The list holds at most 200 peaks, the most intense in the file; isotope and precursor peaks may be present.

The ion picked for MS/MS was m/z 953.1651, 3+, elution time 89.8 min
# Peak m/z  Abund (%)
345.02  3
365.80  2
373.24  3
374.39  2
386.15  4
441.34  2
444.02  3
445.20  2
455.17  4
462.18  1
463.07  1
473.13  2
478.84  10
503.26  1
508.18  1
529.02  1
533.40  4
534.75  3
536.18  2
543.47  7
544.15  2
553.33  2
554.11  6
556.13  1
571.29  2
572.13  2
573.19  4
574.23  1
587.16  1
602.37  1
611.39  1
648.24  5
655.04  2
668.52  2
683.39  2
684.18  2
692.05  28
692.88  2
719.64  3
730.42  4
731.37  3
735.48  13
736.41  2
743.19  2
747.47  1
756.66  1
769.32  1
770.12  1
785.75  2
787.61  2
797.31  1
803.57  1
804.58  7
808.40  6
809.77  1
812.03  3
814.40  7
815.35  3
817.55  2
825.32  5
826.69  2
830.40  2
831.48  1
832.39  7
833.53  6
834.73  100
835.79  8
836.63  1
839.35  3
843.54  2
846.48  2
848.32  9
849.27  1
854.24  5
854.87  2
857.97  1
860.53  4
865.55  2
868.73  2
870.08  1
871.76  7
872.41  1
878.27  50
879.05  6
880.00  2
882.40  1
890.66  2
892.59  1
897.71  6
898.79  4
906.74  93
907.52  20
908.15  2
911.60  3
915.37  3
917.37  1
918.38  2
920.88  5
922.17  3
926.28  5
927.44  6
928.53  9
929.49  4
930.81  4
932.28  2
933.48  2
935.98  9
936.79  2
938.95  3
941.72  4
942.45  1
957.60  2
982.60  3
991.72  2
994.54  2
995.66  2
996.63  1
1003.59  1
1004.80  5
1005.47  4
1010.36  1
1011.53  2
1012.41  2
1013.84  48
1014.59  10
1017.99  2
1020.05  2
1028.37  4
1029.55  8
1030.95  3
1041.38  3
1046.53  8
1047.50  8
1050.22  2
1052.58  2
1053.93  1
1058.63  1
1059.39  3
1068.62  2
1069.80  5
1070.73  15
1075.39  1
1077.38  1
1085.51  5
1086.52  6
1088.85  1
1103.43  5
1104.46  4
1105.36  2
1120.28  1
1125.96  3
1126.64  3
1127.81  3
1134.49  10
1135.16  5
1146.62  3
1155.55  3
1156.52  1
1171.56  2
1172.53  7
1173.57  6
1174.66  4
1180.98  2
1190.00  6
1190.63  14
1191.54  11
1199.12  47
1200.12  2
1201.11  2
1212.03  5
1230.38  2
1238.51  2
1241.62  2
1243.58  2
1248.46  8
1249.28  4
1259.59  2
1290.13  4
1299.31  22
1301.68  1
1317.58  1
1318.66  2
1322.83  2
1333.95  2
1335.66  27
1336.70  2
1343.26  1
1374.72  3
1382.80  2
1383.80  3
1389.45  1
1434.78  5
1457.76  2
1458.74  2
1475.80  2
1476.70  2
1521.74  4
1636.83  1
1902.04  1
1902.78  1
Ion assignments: y3 373.24, y6^2 478.84, b5-H2O 573.19, b5-H2O iso1 574.23, y10^2 692.05, y4 730.42, y11^2 735.48, b7-H2O 814.40, b7 832.39, y13^2 834.73, y14^2 878.27, y15^2 906.74, b8-H2O 927.44, b8-NH3 928.53, b8-NH3 iso1 929.49, y17^2 1013.84, b9-NH3 1029.55, b9 1046.53, b10 1103.43, b10 iso1 1104.46, y19^2 1134.49, b11-H2O 1172.53, b11 1190.63, b11 iso1 1191.54, y20^2 1199.12, y21^2 1248.46, y10 1382.80
Candidate sequences:
- NM(ox)TVEQLLTGSPTSPTVEPEK(tmt)PTR | 0.99
Mods: oxidation on M2 and a TMT 6/10/11-plex tag on K21
Chemical formula: C119[13C]4H206N31[15N]O43S
Monoisotopic mass: 2856.4742 Da
Mass error: -0.2 ppm
Backbone bonds with an ion: 12 of 23
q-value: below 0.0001
Protein: (E3-independent) E2 ubiquitin-conjugating enzyme (UBE2O, Q9C0C9)
Protein positions: 826-849

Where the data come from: Taxonomy: Homo sapiens. Sample details: strain: SH-SY5Y; material: cell lysate; extract: streptavidin enrichment of probe-labelled proteins. The digesting enzyme was trypsin. Fragmentation by CID; spectra measured on Orbitrap Fusion Lumos. Expect fragment mass errors of up to 0.5 m/z.